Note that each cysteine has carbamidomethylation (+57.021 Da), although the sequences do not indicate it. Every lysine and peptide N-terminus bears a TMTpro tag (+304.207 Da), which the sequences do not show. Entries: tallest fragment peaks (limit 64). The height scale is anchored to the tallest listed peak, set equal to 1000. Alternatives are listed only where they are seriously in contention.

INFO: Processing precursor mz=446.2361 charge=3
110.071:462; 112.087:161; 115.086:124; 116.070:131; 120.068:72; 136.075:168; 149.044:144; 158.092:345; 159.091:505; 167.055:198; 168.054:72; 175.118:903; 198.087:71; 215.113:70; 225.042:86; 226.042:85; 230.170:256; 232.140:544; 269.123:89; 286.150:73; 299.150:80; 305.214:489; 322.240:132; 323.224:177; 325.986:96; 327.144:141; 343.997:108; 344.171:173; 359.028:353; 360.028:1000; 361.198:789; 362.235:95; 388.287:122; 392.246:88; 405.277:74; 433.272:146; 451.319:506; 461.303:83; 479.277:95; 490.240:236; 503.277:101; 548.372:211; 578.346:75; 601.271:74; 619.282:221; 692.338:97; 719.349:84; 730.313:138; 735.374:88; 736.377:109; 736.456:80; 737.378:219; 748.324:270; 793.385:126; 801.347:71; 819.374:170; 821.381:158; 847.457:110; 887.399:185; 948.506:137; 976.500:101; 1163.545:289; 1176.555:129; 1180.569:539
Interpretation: QREEEWR, 99%
Modifications: only the fixed ones
Chemical formula: C51[13C]7H90N16[15N]2O18
Monoisotopic mass: 1335.6856 Da
Share of listed intensity explained: 38%
Protein's organism: Mus musculus
Measured neutral mass: 1335.686 Da
Marked peaks: {"y1": 175.12, "y2": 361.20, "Imm-W": 159.09, "whole tag": 305.21, "y1-NH3": 158.09, "y5": 748.32, "y3": 490.24, "y4": 619.28, "y6-NH3": 887.40, "y2-NH3": 344.17, "Imm-R-NH3": 112.09, "b1": 433.27, "y5-H2O": 730.31, "a5": 948.51, "b4": 847.46, "b5": 976.50, "a1": 405.28, "y4-H2O": 601.27}

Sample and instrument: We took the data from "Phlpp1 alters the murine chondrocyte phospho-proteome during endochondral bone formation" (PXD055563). The biological material was derived from Mus musculus. The digest was prepared with trypsin. Instrument for these spectra: Orbitrap Fusion Lumos.